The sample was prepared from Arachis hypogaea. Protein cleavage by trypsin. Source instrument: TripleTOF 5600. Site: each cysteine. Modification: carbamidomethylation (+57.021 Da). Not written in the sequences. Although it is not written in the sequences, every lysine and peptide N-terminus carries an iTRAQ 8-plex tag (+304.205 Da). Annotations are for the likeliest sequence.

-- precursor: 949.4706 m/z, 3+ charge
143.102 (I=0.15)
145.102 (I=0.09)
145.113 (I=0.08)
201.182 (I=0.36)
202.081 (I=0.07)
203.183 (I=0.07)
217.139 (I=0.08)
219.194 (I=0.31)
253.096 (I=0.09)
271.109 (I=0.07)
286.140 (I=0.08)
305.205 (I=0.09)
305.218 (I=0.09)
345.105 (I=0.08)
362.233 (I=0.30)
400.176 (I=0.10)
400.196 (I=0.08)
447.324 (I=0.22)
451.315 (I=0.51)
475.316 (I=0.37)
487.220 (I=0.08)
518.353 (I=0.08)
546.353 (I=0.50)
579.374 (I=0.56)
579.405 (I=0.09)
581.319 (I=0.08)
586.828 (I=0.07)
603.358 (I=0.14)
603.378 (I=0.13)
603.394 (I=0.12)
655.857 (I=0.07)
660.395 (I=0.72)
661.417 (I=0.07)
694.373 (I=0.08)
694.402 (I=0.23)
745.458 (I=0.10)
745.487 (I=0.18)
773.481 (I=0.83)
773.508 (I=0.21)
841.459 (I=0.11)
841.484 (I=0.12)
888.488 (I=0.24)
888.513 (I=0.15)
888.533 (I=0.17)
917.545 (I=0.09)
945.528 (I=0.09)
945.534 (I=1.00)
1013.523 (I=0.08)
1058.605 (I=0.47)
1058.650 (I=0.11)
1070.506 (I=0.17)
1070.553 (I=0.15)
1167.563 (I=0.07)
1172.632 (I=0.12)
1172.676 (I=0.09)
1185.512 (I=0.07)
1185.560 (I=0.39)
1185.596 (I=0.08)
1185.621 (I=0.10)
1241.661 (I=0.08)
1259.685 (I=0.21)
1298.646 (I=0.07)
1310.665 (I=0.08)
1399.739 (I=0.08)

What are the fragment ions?
y1 +K at 451.315, y3 +GA at 579.374, y4 +D at 694.402, y7 +GDF at 1013.523, y8 +G at 1070.553, y9 +D at 1185.560, y10 +I at 1298.646, b1 +G at 362.233, b2 +L at 475.316, b3 +A at 546.353, b4 +G at 603.378, b5 +G at 660.395, b6 +L at 773.481, b7 +N[+0.9840] at 888.513, b8 +G at 945.528, b9 +L at 1058.605, b11 +NS at 1259.685, y9-18 at 1167.563, b11-18 at 1241.661, b13-18 at 1399.739, a2 at 447.324, a3 at 518.353, a6 at 745.487, a8 at 917.545, internal-NS at 202.081, internal-GLN[+0.9840] at 286.140, internal-DGGD at 345.105, internal-N[+0.9840]GLN at 400.176

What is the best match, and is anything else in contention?
GLAGGLN[+0.9840]GLNSSAMIDGGDFDGAK, probability 0.99

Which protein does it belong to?
NADPH-protochlorophyllide oxidoreductase (Ahy_A08g040226, A0A445BZ81), residues 249 to 272.

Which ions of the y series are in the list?
y1, y3, y4, y7, y8, y9 and y10.

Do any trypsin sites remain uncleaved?
No site was missed.